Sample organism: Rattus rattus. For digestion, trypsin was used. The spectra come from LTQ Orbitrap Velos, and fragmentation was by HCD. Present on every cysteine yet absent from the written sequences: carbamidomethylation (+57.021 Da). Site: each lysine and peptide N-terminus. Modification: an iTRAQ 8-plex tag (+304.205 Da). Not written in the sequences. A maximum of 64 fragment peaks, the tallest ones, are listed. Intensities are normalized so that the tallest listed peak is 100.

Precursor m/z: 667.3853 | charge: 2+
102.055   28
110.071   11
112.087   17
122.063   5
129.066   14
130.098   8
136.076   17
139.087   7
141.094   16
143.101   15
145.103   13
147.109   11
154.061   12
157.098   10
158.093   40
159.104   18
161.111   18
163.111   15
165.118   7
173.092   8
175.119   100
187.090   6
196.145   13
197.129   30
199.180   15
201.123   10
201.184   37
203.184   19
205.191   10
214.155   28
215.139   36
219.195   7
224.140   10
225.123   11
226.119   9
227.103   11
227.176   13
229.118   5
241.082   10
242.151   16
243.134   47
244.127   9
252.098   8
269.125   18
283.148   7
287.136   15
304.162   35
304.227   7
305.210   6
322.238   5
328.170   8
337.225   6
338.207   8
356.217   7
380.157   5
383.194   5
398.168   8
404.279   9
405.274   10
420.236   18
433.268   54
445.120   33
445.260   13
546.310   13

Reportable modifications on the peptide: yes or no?
No reportable modification.

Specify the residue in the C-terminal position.
Arginine, i.e. R.

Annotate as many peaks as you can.
y1 175.12 | y2 304.16 | y4 546.31 | b1 433.27 | y1-NH3 158.09 | y2-NH3 287.14 | a1 405.27 | int. ILE-H2O 338.21 | int. ILE 356.22 | immonium E 102.06 | immonium R-NH3 112.09 | cleaved tag 305.21

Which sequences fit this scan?
QILELEER
Estimated confidence: probable, 85%
Could also be: QLLEELER - outside chance, 15%

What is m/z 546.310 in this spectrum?
The peak at m/z 546.310 is assigned to y4, which represents the last 4 residues (LEER), charge 1+.

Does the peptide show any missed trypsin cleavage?
No.